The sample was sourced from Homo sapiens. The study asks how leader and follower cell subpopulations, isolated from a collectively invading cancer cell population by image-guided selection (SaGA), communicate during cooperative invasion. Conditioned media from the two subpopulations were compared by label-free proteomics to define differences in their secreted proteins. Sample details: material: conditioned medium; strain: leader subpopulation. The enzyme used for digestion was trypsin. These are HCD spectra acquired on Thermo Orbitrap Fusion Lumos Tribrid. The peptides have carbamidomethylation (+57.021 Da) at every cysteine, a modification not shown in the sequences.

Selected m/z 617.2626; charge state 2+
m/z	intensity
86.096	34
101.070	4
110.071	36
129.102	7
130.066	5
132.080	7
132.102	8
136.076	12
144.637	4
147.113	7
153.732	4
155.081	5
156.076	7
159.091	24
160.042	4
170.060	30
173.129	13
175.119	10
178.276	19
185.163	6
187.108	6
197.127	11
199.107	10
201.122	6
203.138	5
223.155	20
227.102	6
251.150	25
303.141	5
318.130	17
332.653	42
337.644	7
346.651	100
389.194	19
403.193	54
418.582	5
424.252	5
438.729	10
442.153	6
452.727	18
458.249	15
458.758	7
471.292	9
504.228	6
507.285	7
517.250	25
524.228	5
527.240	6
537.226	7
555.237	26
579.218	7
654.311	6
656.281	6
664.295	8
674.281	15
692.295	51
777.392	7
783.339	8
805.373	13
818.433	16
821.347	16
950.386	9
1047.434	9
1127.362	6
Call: WPEELECDR
Probability correct: 0.99
PTMs: only the fixed ones; Monoisotopic mass: 1232.5132 Da; Precursor error: -2.1 ppm; Share of listed intensity explained: 31%; Bond coverage: 6 of 8; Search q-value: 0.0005; From protein: Frizzled-6 (FZD6, O60353); Position in protein: 117-125; Taxon: Homo sapiens; Neutral mass: 1232.511 Da
Peak labels:
- y5++, 346.651
- y5, 692.295
- imm. L/I, 86.096
- imm. W, 159.091
- y6, 821.347
- y5-H2O, 674.281
- y1, 175.119
- y7, 950.386
- y8, 1047.434
- y4, 579.218
- y5-H2O++, 337.644
- y8++, 524.228